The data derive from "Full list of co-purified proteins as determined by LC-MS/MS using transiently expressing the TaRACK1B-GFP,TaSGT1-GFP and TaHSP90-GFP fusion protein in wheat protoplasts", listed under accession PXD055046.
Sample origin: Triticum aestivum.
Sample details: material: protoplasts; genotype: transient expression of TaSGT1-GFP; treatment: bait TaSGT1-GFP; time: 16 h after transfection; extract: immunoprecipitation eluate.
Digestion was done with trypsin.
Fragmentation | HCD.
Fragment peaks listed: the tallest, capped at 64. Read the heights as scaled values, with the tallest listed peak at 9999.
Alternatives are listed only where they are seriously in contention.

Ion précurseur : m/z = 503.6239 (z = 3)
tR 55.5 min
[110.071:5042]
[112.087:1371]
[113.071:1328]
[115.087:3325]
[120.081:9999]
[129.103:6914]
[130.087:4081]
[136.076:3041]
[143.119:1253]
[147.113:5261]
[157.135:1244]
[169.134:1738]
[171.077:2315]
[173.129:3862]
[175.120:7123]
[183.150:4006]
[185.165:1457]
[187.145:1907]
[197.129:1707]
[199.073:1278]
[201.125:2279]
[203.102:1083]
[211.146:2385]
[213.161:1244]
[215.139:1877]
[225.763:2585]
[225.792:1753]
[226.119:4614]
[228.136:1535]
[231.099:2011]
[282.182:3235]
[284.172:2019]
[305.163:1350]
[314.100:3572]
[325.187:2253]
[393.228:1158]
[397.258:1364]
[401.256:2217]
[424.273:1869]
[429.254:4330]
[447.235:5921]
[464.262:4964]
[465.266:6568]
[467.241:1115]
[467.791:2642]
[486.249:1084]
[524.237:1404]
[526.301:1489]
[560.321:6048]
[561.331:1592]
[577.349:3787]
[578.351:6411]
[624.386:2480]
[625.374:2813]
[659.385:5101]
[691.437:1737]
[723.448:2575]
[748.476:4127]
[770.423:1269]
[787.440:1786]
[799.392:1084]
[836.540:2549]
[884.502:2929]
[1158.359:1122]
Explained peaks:
ion	m/z
y1	175.120
y4	447.235
y5	560.321
y6	659.385
y7	787.440
y8	884.502
b2	211.146
b3	282.182
b4	429.254
b5	526.301
b6	625.374
y7-NH3	770.423
a2	183.150
a4	401.256
int VPQ	325.187
imm R-NH3	112.087
imm F	120.081
Proposed peptide: PIAFPVPQVISANR (0.99)
Theoretical neutral mass: 1507.8511 Da
Intensity explained: 35%
Bond coverage: 10 of 13
Observed mass: 1507.850 Da